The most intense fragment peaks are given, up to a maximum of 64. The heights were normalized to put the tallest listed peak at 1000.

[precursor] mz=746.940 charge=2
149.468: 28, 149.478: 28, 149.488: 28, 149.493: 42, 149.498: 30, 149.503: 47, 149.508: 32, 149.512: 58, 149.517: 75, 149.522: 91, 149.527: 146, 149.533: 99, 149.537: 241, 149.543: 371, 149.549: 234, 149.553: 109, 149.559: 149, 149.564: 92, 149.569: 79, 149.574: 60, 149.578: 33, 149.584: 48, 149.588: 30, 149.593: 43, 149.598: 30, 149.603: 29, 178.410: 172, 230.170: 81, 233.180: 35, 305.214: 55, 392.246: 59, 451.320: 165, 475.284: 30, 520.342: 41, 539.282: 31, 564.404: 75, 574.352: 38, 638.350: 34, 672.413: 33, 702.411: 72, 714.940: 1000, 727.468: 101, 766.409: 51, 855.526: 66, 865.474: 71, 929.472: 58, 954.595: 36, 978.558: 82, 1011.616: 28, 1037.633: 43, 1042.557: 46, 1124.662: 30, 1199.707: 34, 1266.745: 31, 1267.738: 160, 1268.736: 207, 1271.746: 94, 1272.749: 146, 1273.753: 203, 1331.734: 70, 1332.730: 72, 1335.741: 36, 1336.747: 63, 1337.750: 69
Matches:
- (+304.21)-SM(+15.99)VQYLK(+304.21), 0.90
Share of listed intensity explained: 35%
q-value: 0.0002
Taxon: Homo sapiens
Measured neutral mass: 1491.865 Da
Matched peaks:
  305.214 whole tag
  392.246 b1
  451.320 y1
  475.284 b2-CH4SO
  539.282 b2
  564.404 y2
  574.352 b3-CH4SO
  638.350 b3
  702.411 b4-CH4SO
  714.940 prec-CH4SO++
  727.468 y3
  766.409 b4
  855.526 y4
  865.474 b5-CH4SO
  929.472 b5
  954.595 y5
  978.558 b6-CH4SO
  1037.633 y6-CH4SO
  1042.557 b6

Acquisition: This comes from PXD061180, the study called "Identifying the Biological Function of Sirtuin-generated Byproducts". organism=Homo sapiens. Digestion enzyme: trypsin. Setup: Orbitrap Fusion Lumos, HCD.